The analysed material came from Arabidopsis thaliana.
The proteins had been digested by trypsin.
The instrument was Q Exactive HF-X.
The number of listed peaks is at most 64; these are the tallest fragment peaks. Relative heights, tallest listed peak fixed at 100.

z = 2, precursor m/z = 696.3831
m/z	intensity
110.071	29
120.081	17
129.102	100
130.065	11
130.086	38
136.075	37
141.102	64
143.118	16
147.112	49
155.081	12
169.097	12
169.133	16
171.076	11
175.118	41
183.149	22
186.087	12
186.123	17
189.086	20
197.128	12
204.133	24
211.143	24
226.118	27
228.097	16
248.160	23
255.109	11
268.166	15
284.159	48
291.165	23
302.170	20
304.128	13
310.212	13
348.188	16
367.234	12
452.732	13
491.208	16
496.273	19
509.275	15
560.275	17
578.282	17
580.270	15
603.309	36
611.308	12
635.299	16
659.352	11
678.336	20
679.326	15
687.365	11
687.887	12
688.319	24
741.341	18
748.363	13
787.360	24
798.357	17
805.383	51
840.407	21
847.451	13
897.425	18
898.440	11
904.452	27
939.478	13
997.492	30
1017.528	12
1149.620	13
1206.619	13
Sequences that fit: {"(cam)-KGPLVVYGTEGSK": "tentative", "K(cam)GPLVVYGTEGSK": "speculative"}
The site of the modification is ambiguous.
Peak annotations under the best match: y1 (147.112), y3 (291.165), y6 (578.282), y7 (741.341), y8 (840.407), y9 (939.478), y11 (1149.620), y12 (1206.619), b1 (186.123), y1-18 (129.102), y1-17 (130.086), y6-18 (560.275), b2-17 (226.118), parent-18(2+) (687.365), int GPL (268.166), int PLV (310.212), int GPLV (367.234), imm Y (136.075)